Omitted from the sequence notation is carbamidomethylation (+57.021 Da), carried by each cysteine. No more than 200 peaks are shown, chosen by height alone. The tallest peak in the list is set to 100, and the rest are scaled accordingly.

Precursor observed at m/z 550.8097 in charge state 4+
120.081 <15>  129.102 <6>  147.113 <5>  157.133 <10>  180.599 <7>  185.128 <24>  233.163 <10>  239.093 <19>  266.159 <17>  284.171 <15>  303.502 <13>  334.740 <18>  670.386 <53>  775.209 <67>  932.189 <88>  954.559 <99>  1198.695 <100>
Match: IAFLDGNTAVMLGKVVSVTHK, probability 90%
Modifications: none | Formula: C99H166N26O28S | Mass error: +0.5 ppm | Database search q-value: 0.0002 | Neutral mass: 2199.210 Da | Residues the ladder does not order: I1-A2, F3-V10, M11-V15, V16-T19
Fragment matches:
m/z 1198.695: y11
m/z 670.386: y6
m/z 185.128: b2
m/z 266.159: y2-H2O
m/z 284.171: y2
m/z 120.081: imm. F
m/z 157.133: a2
m/z 129.102: y1-H2O
m/z 147.113: y1

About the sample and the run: The sample was obtained from Chlamydomonas reinhardtii. Sample details: material: cells, membrane-enriched pellet; treatment: UV-B; time: 16 h; medium: High Salt Medium. Proteins were digested with trypsin. The experiment used Q Exactive HF as its mass spectrometer.